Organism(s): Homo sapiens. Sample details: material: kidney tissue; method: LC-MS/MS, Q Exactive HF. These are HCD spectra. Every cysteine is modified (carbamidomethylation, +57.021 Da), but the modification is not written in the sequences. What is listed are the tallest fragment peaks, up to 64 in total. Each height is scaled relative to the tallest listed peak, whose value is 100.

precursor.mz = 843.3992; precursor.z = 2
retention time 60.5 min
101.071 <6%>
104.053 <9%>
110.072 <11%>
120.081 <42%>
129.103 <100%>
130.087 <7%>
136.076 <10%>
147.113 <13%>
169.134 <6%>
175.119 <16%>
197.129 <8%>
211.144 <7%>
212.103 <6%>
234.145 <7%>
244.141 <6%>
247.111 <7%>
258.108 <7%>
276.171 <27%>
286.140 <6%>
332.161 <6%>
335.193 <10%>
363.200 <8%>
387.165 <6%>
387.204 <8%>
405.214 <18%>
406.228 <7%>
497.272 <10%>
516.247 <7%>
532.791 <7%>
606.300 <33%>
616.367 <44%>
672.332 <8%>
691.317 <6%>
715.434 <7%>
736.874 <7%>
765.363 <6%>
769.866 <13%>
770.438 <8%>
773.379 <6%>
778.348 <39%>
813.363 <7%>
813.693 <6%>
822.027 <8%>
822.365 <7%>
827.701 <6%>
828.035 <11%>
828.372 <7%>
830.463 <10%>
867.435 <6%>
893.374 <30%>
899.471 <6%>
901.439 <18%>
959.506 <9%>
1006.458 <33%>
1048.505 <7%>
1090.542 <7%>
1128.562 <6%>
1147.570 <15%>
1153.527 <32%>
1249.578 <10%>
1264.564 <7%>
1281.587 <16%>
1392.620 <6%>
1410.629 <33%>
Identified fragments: {"imm Q": 101.071, "imm F": 120.081, "y1": 175.119, "y2-H2O": 244.141, "internal EQ": 258.108, "b2": 276.171, "internal LDG": 286.140, "y3": 363.200, "b3-H2O": 387.204, "b3": 405.214, "b4-NH3": 516.247, "y5": 606.300, "y13(2+)": 769.866, "y7": 778.348, "y8": 893.374, "y9": 1006.458, "y10": 1153.527, "y11-NH3": 1264.564, "y11": 1281.587, "y12-H2O": 1392.620, "y12": 1410.629}
Top hit: FKEQFLDGDGWTSR
Assignment confidence: 99%
Formula: C76H108N20O24; Calculated monoisotopic mass: 1684.7845 Da; Precursor mass error: -0.4 ppm; Backbone bonds with an ion: 10 of 13; Protein: Calreticulin (CALR, P27797); Position in protein: 23-36; Organism: Homo sapiens